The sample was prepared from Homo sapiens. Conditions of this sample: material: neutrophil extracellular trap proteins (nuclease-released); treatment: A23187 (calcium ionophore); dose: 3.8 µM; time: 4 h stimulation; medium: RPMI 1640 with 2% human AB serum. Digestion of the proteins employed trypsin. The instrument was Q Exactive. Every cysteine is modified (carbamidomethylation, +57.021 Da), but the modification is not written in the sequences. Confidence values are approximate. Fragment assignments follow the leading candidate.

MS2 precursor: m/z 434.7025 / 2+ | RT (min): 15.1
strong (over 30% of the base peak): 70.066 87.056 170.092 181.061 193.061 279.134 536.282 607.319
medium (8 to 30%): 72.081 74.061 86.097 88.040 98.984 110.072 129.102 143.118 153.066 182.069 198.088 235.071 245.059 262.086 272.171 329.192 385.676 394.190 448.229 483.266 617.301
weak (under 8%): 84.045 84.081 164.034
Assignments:
ion	m/z
y2	279.134
y4	536.282
y5	607.319
b2	262.086
b2-64	198.088
b2-17	245.059
a1	87.056
int. ATR	329.192
immonium P	70.066
immonium T	74.061
Rank 1: NM(ox)ATRPY
Chance of being right: 0.95
Molecular formula: C36H57N11O12S; Calculated mass: 867.3909 Da; Intensity explained: 51%; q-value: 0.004; Measured neutral mass: 867.390 Da; Order not fixed by the main ion series: N1-M2, T4-R5, P6-Y7